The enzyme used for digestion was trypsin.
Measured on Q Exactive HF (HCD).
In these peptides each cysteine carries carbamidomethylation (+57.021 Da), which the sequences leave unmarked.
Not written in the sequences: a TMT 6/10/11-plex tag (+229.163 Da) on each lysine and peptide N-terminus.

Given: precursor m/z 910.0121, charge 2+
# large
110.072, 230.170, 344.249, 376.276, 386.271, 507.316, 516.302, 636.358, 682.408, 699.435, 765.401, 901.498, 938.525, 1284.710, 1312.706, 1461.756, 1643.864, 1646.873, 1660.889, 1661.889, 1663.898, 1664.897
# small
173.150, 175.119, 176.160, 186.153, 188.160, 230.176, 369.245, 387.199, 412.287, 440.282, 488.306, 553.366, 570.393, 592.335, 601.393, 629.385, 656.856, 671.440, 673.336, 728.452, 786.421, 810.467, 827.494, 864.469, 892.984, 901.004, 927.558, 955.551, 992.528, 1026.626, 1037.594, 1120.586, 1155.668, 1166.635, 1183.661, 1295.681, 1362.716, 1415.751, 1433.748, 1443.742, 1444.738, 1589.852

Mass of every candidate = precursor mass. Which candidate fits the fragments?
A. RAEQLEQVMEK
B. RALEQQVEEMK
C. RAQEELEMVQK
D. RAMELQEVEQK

Which one? B, RALEQQVEEMK. b and y ions with a match: 10 for A, 19 for B, 5 for C and 5 for D.

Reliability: 99%
Labelled peaks: {"230.17": "cleaved tag", "376.28": "y1", "386.27": "b1", "440.28": "b2-NH3", "507.32": "y2", "553.37": "b3-NH3", "570.39": "b3", "592.34": "b8 2+", "636.36": "y3", "656.86": "b9 2+", "671.44": "a4", "682.41": "b4-NH3", "699.44": "b4", "765.40": "y4", "810.47": "b5-NH3", "827.49": "b5", "864.47": "y5", "901.00": "prec-H2O 2+", "901.50": "prec-NH3 2+", "927.56": "a6", "938.53": "b6-NH3", "955.55": "b6", "992.53": "y6", "1037.59": "b7-NH3", "1120.59": "y7", "1155.67": "a8", "1166.64": "b8-NH3", "1183.66": "b8", "1284.71": "a9", "1295.68": "b9-NH3", "1312.71": "b9", "1362.72": "y9", "1415.75": "y10-H2O", "1433.75": "y10", "1443.74": "b10", "1444.74": "b10 13C"}